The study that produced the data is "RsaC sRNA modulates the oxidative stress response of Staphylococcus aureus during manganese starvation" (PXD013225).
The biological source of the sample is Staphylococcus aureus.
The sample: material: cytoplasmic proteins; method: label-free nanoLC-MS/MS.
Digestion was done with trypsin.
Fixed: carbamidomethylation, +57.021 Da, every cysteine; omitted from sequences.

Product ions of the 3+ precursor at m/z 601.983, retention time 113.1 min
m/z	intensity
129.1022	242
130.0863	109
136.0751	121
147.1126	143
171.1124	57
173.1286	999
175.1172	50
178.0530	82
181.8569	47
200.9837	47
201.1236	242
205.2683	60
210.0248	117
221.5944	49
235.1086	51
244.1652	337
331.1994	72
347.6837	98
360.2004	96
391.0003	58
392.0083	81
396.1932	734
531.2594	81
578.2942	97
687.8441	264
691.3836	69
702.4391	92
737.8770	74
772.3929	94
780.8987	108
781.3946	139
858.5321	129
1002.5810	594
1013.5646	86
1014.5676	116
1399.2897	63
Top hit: RYAREN(deam)GVNLAEVSPK (prob. 0.85) or another sequence or form (prob. 0.15)
Modified residues: deamidation on N6
Molecular formula: C77H126N24O26
Calculated monoisotopic mass: 1802.9275 Da
Matched intensity: 41%
Backbone bonds with an ion: 6 of 15
From protein: Dihydrolipoyllysine-residue succinyltransferase component of 2-oxoglutarate dehydrogenase complex (odhB, Q99U75)
Position in protein: 134-149
Species: Staphylococcus aureus
Observed mass: 1802.927 Da
Order taken from the database: R1-N6, G7-N9, L10-E12
Interpreted peaks:
147.1126: y1
244.1652: y2
331.1994: y3
1013.5646: y10
396.1932: b6^2+
531.2594: b9^2+
687.8441: b12^2+
780.8987: b14^2+
129.1022: y1-H2O
130.0863: y1-NH3
136.0751: immonium Y
781.3946: b14^2+ M+1